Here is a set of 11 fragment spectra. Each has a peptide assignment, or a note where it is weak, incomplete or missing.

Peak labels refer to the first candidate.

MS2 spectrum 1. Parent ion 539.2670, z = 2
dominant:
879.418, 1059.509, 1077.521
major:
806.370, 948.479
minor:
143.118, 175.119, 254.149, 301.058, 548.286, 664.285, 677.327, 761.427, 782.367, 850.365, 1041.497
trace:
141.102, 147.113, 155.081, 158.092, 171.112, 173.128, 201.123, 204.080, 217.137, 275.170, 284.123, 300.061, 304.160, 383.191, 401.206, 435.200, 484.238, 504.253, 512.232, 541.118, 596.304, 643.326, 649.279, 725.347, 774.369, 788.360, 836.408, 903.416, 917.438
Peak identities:
ion	m/z
y1	175.12
y2	304.16
y3	435.20
y4	548.29
y5	677.33
y6	806.37
y7	948.48
b3	401.21
b5	643.33
b6	774.37
b7	903.42
y1-NH3	158.09
y6-H2O	788.36
b2-H2O	254.15
b3-H2O	383.19
b4-H2O	512.23
precursor	1077.52
Leading candidate: EK[Methyl]EELMER
Reliability: 80%
Other possibilities: E[Methyl]KEELMER (10%)
Same sequence; the site is what is uncertain.
Precursor neutral mass: 1076.519 Da

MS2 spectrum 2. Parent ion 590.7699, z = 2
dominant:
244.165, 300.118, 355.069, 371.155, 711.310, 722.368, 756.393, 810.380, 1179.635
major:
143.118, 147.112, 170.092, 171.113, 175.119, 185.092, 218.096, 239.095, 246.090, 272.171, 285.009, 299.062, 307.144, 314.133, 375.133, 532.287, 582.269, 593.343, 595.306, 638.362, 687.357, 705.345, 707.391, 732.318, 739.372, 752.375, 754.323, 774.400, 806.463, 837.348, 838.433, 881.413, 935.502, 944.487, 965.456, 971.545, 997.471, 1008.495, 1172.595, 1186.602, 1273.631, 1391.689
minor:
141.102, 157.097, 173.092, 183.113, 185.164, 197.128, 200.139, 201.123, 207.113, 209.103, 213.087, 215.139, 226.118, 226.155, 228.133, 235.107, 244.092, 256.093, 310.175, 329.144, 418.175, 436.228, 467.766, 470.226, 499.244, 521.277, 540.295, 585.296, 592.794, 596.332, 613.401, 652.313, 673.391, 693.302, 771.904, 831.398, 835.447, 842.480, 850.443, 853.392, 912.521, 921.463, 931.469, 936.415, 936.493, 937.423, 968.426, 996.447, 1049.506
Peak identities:
ion	m/z
y1	147.11
y2	307.14
y4	582.27
y5	711.31
y6	810.38
y7	881.41
y8	996.45
b2	185.09
b3	300.12
b4	371.16
b5	470.23
y3-NH3	418.18
y5-H2O	693.30
a2	157.10
int GDA	244.09
Leading candidate: [Delta:H(2)C(2)]-TGDAVEFQC[Carbamidomethyl]K
Reliability: 85%
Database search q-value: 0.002
Precursor neutral mass: 1179.525 Da

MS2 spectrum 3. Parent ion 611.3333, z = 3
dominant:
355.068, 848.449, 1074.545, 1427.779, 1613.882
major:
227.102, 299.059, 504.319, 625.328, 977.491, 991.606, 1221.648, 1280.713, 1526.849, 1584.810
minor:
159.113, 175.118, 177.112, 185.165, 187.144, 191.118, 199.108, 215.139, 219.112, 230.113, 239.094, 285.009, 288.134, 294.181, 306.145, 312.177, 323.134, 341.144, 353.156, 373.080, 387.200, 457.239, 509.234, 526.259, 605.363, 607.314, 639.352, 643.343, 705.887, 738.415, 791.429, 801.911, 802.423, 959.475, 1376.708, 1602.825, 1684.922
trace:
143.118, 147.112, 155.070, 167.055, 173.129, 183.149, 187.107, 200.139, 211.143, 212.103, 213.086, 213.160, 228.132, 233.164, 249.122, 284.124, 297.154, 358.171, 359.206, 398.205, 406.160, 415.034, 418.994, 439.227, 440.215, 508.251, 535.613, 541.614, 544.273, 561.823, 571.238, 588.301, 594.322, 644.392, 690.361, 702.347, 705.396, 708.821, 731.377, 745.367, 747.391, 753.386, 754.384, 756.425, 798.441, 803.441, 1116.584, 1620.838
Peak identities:
ion	m/z
y1	175.12
y2	312.18
y5	639.35
y8	991.61
y9^2	561.82
y11	1280.71
y12	1427.78
y13	1526.85
y14	1613.88
y15	1684.92
b2	219.11
b3	306.15
y12-H2O^2	705.40
y12-NH3^2	705.89
y14-H2O^2	798.44
b3-H2O	288.13
b4-H2O	387.20
a2	191.12
Leading candidate: FASVFGTMPLK[Methyl]VVEHR
Reliability: 85%
Molecular formula: C85H134N22O21S
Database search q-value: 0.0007
Precursor neutral mass: 1830.978 Da

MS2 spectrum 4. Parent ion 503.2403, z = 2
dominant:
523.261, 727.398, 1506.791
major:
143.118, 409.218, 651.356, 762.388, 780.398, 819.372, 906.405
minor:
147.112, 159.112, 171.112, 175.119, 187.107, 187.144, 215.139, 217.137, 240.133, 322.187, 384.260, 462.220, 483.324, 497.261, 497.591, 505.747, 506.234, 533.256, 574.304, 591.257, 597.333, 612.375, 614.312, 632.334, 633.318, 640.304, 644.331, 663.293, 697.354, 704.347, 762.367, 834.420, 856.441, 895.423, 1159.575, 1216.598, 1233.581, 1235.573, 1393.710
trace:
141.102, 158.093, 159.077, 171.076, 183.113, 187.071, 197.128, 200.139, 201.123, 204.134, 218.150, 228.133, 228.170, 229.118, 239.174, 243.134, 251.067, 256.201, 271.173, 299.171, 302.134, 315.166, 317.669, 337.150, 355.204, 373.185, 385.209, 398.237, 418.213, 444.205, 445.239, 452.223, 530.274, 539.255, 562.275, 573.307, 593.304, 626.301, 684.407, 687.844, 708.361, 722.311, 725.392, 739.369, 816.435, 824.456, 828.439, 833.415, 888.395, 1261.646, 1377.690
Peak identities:
ion	m/z
y1	147.11
y2	218.15
y4	462.22
y5	591.26
y6	704.35
y7	819.37
y8	906.41
b2	187.11
b3	302.13
y2-H2O	200.14
y2-NH3	201.12
y4-H2O	444.21
y8-H2O	888.40
a2	159.11
Leading candidate: VSDLEN[Deamidated]EAK
Reliability: 90%
Molecular formula: C41H68N10O19
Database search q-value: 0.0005
Precursor neutral mass: 1004.466 Da

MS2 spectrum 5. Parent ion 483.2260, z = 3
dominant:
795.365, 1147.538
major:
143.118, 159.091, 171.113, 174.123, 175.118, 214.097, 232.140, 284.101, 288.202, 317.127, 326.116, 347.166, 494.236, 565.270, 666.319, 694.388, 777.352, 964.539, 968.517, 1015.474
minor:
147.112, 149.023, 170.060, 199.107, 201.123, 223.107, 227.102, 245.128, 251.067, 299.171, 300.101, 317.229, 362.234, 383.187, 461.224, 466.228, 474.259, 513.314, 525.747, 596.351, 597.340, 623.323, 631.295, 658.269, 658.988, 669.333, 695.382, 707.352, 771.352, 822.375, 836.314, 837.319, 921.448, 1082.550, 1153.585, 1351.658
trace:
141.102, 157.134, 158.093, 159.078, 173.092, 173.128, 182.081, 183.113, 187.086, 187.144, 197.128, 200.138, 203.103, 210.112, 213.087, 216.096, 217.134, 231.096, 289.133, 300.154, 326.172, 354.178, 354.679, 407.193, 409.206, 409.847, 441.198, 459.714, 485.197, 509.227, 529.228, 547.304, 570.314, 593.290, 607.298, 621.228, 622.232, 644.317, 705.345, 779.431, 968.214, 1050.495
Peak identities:
ion	m/z
y1	175.12
y2	317.23
y5	707.35
y5^2	354.18
y6	822.38
y7	921.45
y7^2	461.22
y8	1050.50
y8^2	525.75
y9	1147.54
y9^3	383.19
y10^2	631.30
y1-NH3	158.09
y9-H2O^2	565.27
b2-NH3	284.10
int PEV	326.17
int PEVD	441.20
immonium W	159.09
Leading candidate: WNPEVDC[Carbamidomethyl]TEK[Methyl]R
Reliability: 90%
Molecular formula: C61H94N18O21S
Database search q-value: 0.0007
Precursor neutral mass: 1446.656 Da

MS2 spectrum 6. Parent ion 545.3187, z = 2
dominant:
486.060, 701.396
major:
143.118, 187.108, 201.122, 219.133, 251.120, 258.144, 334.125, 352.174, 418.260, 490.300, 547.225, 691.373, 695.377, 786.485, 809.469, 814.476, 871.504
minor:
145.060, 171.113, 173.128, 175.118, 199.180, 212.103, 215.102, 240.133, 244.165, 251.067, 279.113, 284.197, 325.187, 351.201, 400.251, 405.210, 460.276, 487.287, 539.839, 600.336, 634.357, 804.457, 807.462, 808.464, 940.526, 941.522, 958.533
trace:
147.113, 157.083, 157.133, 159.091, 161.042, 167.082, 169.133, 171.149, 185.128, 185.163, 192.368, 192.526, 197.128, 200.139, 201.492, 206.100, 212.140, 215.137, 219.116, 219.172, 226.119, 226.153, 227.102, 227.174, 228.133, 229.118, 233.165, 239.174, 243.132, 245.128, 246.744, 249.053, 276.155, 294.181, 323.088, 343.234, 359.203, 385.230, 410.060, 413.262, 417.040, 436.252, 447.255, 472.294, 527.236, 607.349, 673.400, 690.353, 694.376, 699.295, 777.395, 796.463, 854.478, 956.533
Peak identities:
ion	m/z
y2	219.13
y3	276.16
y6	600.34
b3	343.23
b4	490.30
b5^2	294.18
b6	701.40
b6^2	351.20
b7	814.48
b8	871.50
b8^2	436.25
b9	958.53
y2-H2O	201.12
y3-H2O	258.14
b2-NH3	239.17
b4-H2O	472.29
b7-H2O	796.46
b8-NH3	854.48
b9-H2O	940.53
a6	673.40
a7	786.49
int PNI	325.19
b9-H2O+i	941.52
Leading candidate: LK[Methyl]SFPNIGSL
Reliability: 85%
Molecular formula: C51H84N12O14
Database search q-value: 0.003
Precursor neutral mass: 1088.623 Da

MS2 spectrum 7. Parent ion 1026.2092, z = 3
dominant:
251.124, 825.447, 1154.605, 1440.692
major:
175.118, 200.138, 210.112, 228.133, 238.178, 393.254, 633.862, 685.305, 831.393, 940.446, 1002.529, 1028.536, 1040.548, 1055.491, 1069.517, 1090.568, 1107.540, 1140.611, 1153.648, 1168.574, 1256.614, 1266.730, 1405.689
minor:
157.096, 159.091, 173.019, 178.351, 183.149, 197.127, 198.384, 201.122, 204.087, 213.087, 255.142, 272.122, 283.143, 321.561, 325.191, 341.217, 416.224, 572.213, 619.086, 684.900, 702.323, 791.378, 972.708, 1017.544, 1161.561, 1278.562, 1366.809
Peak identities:
ion	m/z
y3	393.25
y3^2	197.13
y7	825.45
y9	1055.49
y13	1440.69
y21^2	1154.61
b2	228.13
b3	341.22
b9	1040.55
b10	1153.65
b11	1266.73
b11^2	633.86
a2	200.14
int VG	157.10
int TV	201.12
int DP	213.09
int VGD	272.12
Leading candidate: NIILEEGK[Methyl]EILVGDVGQTVDDPYATFVK
Reliability: 25%
Other possibilities: NIILEEGKE[Methyl]ILVGDVGQTVDDPYATFVK (5%)
Same sequence; the site is what is uncertain.
Precursor neutral mass: 3075.606 Da

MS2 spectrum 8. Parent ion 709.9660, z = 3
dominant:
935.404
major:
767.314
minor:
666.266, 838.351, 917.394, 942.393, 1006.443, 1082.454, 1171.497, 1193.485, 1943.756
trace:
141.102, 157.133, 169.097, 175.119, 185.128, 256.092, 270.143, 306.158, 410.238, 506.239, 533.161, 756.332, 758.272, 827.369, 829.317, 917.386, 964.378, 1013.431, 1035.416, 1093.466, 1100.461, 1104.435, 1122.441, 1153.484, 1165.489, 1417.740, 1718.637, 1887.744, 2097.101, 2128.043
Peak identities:
ion	m/z
y1	175.12
y2	306.16
y4	506.24
y5	666.27
y6	767.31
y7	838.35
y8	935.40
y9	1006.44
y10	1093.47
y16	1718.64
y19	1943.76
b2	185.13
b5	410.24
b8	756.33
b9	827.37
b10	964.38
b11	1035.42
b12	1122.44
b13	1193.49
y8-H2O	917.39
b12-H2O	1104.44
a2	157.13
a13	1165.49
int PA-CO	141.10
int PA	169.10
int PAT	270.14
Leading candidate: ALGPAGC[Carbamidomethyl]EADASAPATC[Carbamidomethyl]AEMR, carrying a sodium ion in place of a proton (+21.982 Da) at an undetermined site
Reliability: 90%
Precursor neutral mass: 2126.876 Da

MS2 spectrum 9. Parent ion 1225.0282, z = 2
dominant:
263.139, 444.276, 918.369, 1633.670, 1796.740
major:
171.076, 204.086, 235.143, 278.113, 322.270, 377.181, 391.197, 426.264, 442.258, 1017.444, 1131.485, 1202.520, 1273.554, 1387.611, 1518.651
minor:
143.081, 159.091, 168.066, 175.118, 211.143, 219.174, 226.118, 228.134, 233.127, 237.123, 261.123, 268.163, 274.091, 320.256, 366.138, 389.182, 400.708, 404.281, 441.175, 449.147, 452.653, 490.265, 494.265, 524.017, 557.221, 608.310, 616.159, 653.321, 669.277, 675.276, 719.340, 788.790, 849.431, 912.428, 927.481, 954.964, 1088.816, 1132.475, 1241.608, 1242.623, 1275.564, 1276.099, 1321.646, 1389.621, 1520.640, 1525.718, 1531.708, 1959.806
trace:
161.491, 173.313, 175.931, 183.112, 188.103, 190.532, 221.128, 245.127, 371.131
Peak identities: nothing assigned
Leading candidate: no confident match
Precursor neutral mass: 2448.042 Da

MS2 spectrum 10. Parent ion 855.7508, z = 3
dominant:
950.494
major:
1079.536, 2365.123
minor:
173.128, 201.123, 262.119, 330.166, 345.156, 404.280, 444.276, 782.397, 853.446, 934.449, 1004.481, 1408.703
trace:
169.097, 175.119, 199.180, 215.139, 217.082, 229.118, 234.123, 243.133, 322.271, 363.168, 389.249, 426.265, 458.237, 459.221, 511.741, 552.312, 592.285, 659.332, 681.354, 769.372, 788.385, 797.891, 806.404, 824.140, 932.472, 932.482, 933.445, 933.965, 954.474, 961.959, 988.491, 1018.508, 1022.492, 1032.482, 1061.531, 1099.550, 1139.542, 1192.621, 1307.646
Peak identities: nothing assigned
Leading candidate: unassigned
Precursor neutral mass: 2564.231 Da

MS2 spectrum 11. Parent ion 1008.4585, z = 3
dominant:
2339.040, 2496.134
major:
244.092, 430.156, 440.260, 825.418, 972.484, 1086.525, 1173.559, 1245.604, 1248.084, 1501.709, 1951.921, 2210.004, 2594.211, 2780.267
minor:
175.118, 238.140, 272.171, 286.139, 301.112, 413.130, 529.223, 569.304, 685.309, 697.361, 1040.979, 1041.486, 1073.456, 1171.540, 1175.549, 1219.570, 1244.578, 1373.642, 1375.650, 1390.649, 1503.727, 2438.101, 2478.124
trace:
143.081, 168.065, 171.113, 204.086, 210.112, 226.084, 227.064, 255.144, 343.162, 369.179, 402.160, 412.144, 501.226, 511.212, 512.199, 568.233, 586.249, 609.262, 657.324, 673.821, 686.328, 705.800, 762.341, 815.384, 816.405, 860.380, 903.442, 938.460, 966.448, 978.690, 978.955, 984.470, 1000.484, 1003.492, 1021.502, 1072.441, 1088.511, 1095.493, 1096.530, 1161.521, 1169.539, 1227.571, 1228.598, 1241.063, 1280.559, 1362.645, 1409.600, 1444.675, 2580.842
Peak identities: nothing assigned
Leading candidate: none found
Precursor neutral mass: 3022.354 Da

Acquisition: Source species: Homo sapiens. Digestion: trypsin. Which instrument? Q Exactive.